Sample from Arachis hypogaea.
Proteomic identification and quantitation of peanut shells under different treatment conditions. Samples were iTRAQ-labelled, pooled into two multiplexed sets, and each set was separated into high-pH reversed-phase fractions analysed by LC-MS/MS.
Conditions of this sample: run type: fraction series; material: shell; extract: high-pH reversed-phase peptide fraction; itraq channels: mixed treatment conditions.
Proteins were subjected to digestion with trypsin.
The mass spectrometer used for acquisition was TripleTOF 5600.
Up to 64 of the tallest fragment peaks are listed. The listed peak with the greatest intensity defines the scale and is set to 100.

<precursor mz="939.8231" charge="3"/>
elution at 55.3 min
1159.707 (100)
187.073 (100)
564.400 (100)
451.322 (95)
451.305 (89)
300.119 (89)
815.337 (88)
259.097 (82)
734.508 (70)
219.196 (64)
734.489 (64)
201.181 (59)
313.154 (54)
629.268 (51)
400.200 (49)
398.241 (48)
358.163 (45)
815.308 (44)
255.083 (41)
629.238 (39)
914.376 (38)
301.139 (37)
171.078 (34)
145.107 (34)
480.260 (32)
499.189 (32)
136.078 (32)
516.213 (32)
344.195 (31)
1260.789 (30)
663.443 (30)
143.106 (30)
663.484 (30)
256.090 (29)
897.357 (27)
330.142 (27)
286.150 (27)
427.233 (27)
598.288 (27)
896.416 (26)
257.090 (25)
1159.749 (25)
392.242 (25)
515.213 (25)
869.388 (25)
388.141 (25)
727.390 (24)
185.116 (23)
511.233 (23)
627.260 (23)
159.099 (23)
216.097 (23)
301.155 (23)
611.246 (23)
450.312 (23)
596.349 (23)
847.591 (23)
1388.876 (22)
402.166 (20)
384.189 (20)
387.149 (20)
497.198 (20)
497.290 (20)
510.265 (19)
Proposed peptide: (ac)-AGESQNWVLMVTAQTPTNIAVIK(itraq8) [secure, 99%]
Chemical formula: C118[13C]7H205N32[15N]O38S
Mass error: -20.4 ppm
Matched intensity: 35%
Cleavages seen: 11 of 22
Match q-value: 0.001
Precursor neutral mass: 2816.447 Da
Stretches of unproven order: A1-G2, N6-W7, V8-Q14, P16-N18, A20-V21
Explained peaks:
564.400 y2
451.322 y1
300.119 b3
815.337 b7
734.508 y4
313.154 internal PTN
400.200 internal NWV
398.241 internal NIAV
171.078 b2
1260.789 y9
897.357 b8-NH3
330.142 internal SQN
1159.749 y8
515.213 b5
301.155 internal TAQ
611.246 b6-H2O
847.591 y5
402.166 internal GESQ
387.149 b4
497.198 b5-H2O